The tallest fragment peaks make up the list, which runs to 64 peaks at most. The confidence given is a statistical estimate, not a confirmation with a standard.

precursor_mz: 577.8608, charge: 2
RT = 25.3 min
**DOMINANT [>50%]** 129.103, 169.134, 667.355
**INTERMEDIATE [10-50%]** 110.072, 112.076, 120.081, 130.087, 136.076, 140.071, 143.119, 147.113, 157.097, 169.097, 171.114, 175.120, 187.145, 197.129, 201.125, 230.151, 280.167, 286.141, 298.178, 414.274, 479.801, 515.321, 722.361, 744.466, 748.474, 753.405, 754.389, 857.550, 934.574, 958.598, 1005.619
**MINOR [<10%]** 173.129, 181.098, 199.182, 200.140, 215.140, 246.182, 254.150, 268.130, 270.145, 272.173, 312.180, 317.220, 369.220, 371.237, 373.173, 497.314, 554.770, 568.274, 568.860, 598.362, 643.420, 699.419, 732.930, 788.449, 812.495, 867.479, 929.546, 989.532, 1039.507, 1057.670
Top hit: PVTITKPTAVK (prob. 0.99)
Modified residues: none; Calculated mass: 1153.7071 Da; Share of listed intensity explained: 43%; Bond coverage: 9 of 10; Termini: one end was not made by the enzyme; Stretches of unproven order: P7-T8
Ions assigned:
147.113 y1
246.182 y2
317.220 y3
515.321 y5
643.420 y6
744.466 y7
857.550 y8
958.598 y9
479.801 y9²⁺
1057.670 y10
197.129 b2
298.178 b3
129.103 y1-H2O
130.087 y1-NH3
497.314 y5-H2O
280.167 b3-H2O
169.134 a2
568.860 prec-H2O²⁺
270.145 int(PTA)

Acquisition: Proteins were digested with trypsin. Fragmentation method: HCD.